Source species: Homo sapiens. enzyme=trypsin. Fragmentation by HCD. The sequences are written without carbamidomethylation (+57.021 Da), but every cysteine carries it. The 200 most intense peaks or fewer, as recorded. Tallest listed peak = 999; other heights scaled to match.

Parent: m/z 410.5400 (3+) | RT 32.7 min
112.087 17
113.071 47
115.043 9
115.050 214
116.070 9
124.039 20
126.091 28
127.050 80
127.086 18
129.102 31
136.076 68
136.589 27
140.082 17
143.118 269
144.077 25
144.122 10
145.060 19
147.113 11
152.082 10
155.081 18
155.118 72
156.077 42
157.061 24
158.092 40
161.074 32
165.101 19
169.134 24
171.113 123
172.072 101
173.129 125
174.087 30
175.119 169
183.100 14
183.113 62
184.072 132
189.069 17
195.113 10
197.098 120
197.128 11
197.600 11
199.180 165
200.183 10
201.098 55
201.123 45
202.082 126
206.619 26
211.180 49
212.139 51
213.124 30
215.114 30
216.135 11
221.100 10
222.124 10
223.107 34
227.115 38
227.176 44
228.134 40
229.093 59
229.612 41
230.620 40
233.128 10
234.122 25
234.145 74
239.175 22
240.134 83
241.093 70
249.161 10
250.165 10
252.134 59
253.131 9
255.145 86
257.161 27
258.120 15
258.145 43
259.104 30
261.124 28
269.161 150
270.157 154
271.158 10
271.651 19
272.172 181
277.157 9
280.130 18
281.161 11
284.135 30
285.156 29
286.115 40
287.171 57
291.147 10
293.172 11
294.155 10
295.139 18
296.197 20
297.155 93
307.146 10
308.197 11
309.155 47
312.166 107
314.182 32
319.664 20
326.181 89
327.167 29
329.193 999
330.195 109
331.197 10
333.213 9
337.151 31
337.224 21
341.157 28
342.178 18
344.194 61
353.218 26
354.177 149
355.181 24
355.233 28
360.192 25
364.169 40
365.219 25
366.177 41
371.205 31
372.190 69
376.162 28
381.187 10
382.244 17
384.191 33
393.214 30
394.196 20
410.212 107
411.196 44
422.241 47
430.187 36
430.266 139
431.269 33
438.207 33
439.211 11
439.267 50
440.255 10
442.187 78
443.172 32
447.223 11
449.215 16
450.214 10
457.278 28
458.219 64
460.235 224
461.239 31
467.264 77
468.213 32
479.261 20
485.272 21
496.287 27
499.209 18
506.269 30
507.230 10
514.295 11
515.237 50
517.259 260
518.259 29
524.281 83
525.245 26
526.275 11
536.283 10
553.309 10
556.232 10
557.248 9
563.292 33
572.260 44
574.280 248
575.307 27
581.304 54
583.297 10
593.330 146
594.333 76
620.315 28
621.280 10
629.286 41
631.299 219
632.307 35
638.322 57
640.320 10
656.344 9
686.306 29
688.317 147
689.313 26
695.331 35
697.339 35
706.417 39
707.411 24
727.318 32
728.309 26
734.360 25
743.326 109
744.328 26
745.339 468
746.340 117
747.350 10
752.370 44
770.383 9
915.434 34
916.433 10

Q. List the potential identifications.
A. {"GGSLGLGGGGGMGPR": "99%"}

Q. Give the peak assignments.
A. 175.119 is y1, 272.172 is y2, 136.589 is y2++, 329.193 is y3, 165.101 is y3++, 460.235 is y4, 230.620 is y4++, 517.259 is y5, 574.280 is y6, 631.299 is y7, 688.317 is y8, 745.339 is y9, 915.434 is y11, 458.219 is y11++, 115.050 is b2, 202.082 is b3, 372.190 is b5, 485.272 is b6, 656.344 is b9, 770.383 is b11, 158.092 is y1-NH3, 255.145 is y2-NH3, 312.166 is y3-NH3, 557.248 is y6-NH3, 728.309 is y9-NH3, 184.072 is b3-H2O, 297.155 is b4-H2O, 354.177 is b5-H2O, 467.264 is b6-H2O, 524.281 is b7-H2O, 581.304 is b8-H2O, 638.322 is b9-H2O, 752.370 is b11-H2O, 174.087 is a3, 344.194 is a5, 457.278 is a6, 127.050 is internal-GS-H2O, 127.086 is internal-GP-CO, 143.118 is internal-LG-CO, 145.060 is internal-GS, 155.081 is internal-GP, 161.074 is internal-GM-CO, 171.113 is internal-LG, 172.072 is internal-GGG, 173.129 is internal-SL-CO, 183.113 is internal-SL-H2O, 189.069 is internal-GM, 201.123 is internal-SL, 228.134 is internal-GLG, 229.093 is internal-GGGG, 240.134 is internal-GSL-H2O, 258.145 is internal-GSL, 285.156 is internal-GLGG, 112.087 is imm. R-NH3, 144.122 is internal-LG-CO M+1, 330.195 is y3 M+1, 331.197 is y3 M+2, 355.181 is b5-H2O M+1, 461.239 is y4 M+1, 518.259 is y5 M+1, 632.307 is y7 M+1, 746.340 is y9 M+1, 747.350 is y9 M+2, 916.433 is y11 M+1

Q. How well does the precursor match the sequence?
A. From the calculated m/z, 410.5400, an error of -0.1 ppm follows.

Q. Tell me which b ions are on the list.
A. b2, b3, b5, b6, b9 and b11.